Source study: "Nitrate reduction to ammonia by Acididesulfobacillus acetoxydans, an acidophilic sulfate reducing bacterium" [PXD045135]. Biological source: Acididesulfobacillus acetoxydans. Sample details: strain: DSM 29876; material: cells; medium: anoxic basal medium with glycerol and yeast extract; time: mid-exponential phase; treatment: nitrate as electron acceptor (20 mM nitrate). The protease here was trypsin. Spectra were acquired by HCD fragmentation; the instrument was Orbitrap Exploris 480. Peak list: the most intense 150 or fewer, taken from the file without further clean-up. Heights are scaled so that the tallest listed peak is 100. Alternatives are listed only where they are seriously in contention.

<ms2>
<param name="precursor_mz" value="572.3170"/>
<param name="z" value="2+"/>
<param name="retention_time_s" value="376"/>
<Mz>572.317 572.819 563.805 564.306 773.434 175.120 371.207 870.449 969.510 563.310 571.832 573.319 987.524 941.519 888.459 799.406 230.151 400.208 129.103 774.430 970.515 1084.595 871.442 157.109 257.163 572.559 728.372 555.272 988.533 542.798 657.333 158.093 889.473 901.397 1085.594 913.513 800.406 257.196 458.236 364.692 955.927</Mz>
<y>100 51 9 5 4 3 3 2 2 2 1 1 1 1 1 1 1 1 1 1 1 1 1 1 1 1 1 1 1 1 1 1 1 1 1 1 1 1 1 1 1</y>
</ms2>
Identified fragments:
- 175.12: y1 +R
- 773.43: y8
- 888.46: y9 +D
- 987.52: y10 +V
- 371.21: b3 +RVD
- 458.24: b4 +S
- 657.33: b6 +QA
- 728.37: b7 +A
- 364.69: b7++
- 799.41: b8 +A
- 400.21: b8++
- 870.45: b9 +A
- 969.51: b10 +V
- 157.11: y1-H2O
- 158.09: y1-NH3
- 257.16: y2-NH3
- 871.44: y9-NH3
- 941.52: a10
- 563.31: parent-H2O++
- 563.81: parent-NH3++
- 572.32: parent++
- 564.31: parent-NH3++ iso1
- 572.82: parent++ iso1
- 573.32: parent++ iso2
- 774.43: y8 iso1
- 800.41: b8 iso1
- 970.52: b10 iso1
- 988.53: y10 iso1
Leading candidate: RVDSQAAAAVR - confident, 99%
PTMs: none
Molecular formula: C46H82N18O16
Calculated monoisotopic mass: 1142.6156 Da
Share of listed intensity explained: 96%
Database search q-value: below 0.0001
From protein: Penicillin binding protein transpeptidase domain (DEACI_0195, A0A8S0WQV9)
Protein's organism: Acididesulfobacillus acetoxydans
Measured neutral mass: 1142.619 Da
Order taken from the database: Q5-A6